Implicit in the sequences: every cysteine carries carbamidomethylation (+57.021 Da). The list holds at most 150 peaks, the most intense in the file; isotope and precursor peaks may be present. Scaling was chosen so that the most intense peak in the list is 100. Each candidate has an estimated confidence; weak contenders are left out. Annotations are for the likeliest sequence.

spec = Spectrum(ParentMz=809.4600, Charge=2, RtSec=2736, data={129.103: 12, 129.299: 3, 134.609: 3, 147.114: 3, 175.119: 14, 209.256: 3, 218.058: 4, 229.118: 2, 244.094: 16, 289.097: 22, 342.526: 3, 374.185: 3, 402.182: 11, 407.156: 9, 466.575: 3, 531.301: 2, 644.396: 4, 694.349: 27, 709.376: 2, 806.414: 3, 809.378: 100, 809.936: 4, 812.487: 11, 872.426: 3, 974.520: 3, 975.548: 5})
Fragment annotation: 147.114 = y1 | 644.396 = y6 | 812.487 = y8 | 975.548 = y9 | 218.058 = b2 | 289.097 = b3 | 402.182 = b4 | 806.414 = b7 | 974.520 = b9 | 129.103 = y1-18 | 374.185 = a4
Possible identities: {"CGALLKYPAPVTSLK": 0.90}
Modified residues: only the fixed ones
Mass error: +5.8 ppm
Intensity explained: 30%
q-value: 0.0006
Protein's organism: Homo sapiens
Measured neutral mass: 1616.905 Da
Residues the ladder does not order: C1-G2, L5-K6, P8-A9, P10-L14

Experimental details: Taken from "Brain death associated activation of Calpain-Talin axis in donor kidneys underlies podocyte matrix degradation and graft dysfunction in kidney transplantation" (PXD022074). Source species: Homo sapiens. Sample details: run type: fraction series; material: kidney cortex biopsy, pooled; fraction: gel slice 08. The enzyme used for digestion was trypsin. Acquired on Q Exactive HF.